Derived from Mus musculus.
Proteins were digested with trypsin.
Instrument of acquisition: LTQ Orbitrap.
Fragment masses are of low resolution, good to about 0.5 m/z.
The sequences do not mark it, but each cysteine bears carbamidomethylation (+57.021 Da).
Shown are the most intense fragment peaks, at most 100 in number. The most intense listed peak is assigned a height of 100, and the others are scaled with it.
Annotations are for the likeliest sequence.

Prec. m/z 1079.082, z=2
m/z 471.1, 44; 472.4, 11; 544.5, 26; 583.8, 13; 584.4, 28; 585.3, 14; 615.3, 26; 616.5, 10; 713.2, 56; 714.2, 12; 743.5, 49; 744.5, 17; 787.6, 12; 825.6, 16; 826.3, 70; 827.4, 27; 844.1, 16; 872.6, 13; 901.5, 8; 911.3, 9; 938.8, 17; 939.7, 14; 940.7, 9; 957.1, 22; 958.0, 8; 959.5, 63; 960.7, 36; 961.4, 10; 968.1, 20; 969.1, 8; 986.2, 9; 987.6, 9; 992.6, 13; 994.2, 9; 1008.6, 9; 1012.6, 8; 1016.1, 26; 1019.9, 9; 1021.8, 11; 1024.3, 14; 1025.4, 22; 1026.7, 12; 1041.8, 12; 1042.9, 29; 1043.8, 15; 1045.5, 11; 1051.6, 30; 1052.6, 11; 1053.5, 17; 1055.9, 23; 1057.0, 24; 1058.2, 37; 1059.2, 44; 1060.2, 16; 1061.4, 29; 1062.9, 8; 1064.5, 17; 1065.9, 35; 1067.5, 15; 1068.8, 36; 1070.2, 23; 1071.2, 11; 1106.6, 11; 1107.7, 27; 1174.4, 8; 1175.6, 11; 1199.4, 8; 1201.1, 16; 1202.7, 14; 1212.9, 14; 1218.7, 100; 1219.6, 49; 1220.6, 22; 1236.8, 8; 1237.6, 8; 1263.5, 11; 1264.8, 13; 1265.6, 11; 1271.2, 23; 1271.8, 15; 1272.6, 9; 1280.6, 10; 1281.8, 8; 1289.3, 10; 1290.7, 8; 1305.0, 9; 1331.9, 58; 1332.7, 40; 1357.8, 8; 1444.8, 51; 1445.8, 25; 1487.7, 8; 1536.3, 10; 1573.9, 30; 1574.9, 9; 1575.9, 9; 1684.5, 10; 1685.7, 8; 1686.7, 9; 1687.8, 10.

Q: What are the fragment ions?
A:
  1218.7 y11
  826.3 b7
  959.5 y9
  1331.9 y12
  713.2 b6
  1444.8 y13
  743.5 y7
  1219.6 y11 M+1
  471.1 b4
  1332.7 y12 M+1
  960.7 y9 M+1
  1573.9 y14
  584.4 b5
  827.4 b7 M+1
  615.3 y6
  544.5 y5
  1445.8 y13 M+1
  1070.2 prec-H2O²⁺
  744.5 y7 M+1
  844.1 y15²⁺
  585.3 b5 M+1
  872.6 y8
  787.6 y14²⁺
  714.2 b6 M+1
  1574.9 y14 M+1

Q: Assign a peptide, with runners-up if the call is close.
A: [+42.0106]-SDILLELLCVSEKAANIAR (99%)

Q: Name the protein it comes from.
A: Inositol polyphosphate 1-phosphatase (Inpp1, P49442), residues 2 to 20.